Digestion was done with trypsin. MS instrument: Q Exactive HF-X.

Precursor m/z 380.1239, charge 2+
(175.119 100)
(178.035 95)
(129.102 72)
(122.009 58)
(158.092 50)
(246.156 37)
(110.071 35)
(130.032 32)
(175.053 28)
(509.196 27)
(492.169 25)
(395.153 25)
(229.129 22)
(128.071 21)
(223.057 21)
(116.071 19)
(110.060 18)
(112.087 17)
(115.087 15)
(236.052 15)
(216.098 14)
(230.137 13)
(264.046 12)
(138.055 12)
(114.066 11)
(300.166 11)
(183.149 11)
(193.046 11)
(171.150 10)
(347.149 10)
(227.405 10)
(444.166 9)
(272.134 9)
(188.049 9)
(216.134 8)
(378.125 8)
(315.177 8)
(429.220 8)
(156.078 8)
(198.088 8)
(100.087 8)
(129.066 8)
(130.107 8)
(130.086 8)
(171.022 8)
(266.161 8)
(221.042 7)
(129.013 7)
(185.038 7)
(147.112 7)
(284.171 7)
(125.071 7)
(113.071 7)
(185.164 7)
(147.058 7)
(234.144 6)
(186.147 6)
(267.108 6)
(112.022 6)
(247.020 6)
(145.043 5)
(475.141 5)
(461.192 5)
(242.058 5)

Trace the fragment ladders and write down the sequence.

Charge 2+ and m/z 380.1239 put the neutral mass of the precursor at 758.233 Da.

y series, reading in from the C-terminus, initial value water plus a proton (19.018):
y1 175.119: +156.101 = R
y2 246.156: +71.037 = A
y3 395.153: +148.997 = C(+45.99)
y? 509.196: +114.043 = perhaps N, or G + G
Gap from the last y ion to MH+: 250.04 = a gap (could be C(+45.99) + T, in either order)

These steps get as far as {250.04}{114.043}C(mmts)AR, leaving the gaps open.

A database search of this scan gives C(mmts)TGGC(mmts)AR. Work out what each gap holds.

250.04 Da is C(mmts)T, whose residues add up to 250.045.
114.043 Da is GG, whose residues add up to 114.043.
Total: 758.233 Da calculated, 758.233 Da from the precursor.

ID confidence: probable, 90%
Marked peaks: y1+ at 175.119; a1+ at 122.009; y1-NH3+ at 158.092; y2+ at 246.156; y5+ at 509.196; y5-NH3+ at 492.169; y3+ at 395.153; y2-NH3+ at 229.129; a2+ at 223.057; immonium R-NH3 at 112.087; TGG internal at 216.098; GGC(mmts) internal at 264.046; y3-NH3+ at 378.125; TGG-H2O internal at 198.088